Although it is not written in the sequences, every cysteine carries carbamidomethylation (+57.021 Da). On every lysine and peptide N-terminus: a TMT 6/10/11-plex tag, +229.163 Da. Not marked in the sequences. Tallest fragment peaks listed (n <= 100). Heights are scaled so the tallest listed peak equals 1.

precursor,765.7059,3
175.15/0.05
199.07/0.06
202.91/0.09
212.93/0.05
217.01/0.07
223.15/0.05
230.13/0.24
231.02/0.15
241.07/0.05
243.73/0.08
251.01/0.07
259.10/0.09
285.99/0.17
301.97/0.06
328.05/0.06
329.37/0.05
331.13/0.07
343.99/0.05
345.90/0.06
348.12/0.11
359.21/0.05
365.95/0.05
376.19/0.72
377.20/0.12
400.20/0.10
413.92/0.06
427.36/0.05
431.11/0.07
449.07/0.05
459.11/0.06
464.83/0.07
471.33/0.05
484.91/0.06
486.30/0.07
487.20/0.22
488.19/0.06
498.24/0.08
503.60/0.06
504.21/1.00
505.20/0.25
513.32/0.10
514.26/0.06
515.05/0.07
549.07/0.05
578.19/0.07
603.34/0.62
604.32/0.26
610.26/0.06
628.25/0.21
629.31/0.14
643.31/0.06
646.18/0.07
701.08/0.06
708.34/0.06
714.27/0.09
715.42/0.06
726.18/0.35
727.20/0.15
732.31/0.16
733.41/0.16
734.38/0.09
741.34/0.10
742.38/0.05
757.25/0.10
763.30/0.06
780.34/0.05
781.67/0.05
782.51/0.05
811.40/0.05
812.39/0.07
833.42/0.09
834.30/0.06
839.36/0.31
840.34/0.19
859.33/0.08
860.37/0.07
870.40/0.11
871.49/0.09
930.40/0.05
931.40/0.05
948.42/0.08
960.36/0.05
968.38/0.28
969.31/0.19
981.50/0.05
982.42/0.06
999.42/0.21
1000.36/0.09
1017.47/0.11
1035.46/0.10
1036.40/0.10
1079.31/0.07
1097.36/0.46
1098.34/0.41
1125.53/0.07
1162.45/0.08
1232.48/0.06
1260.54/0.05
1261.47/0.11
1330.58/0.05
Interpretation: TS[Phospho]LDIEEYSDTEVQK (confidence 0.95)
Elemental formula: C90[13C]8H158N19[15N]2O39P
Precursor error: -0.6 ppm
Matched intensity: 59%
Taxon: Homo sapiens
Observed mass: 2294.096 Da
Residues the ladder does not order: L3-D4
Annotation: 331.13: b1; 376.19: y1; 377.20: y1 13C; 400.20: b2-H3PO4; 487.20: y2-NH3; 488.19: y2-NH3 13C; 498.24: b2; 504.21: y2; 505.20: y2 13C; 513.32: b3-H3PO4; 603.34: y3; 604.32: y3 13C; 628.25: b4-H3PO4; 714.27: y4-H2O; 726.18: b4; 727.20: b4 13C; 732.31: y4; 741.34: b5-H3PO4; 742.38: b5-H3PO4 13C; 833.42: y5; 834.30: y5 13C; 839.36: b5; 840.34: b5 13C; 870.40: b6-H3PO4; 930.40: y6-H2O; 931.40: y6-NH3; 948.42: y6; 960.36: b14²⁺; 968.38: b6; 969.31: b6 13C; 999.42: b7-H3PO4; 1000.36: b7-H3PO4 13C; 1017.47: y7-H2O; 1035.46: y7; 1097.36: b7; 1162.45: b8-H3PO4; 1260.54: b8

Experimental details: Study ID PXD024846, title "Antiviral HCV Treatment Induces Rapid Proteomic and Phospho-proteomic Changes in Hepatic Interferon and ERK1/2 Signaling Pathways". The sample derives from Homo sapiens. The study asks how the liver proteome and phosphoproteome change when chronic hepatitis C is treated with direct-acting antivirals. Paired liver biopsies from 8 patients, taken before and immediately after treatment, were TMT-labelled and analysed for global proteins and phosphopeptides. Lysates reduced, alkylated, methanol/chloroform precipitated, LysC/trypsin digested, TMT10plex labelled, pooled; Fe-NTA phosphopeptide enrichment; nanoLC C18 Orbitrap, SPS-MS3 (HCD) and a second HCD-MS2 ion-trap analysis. Note that the instrument was Orbitrap Fusion. Fragments were measured at unit resolution, so match them within 0.5 m/z.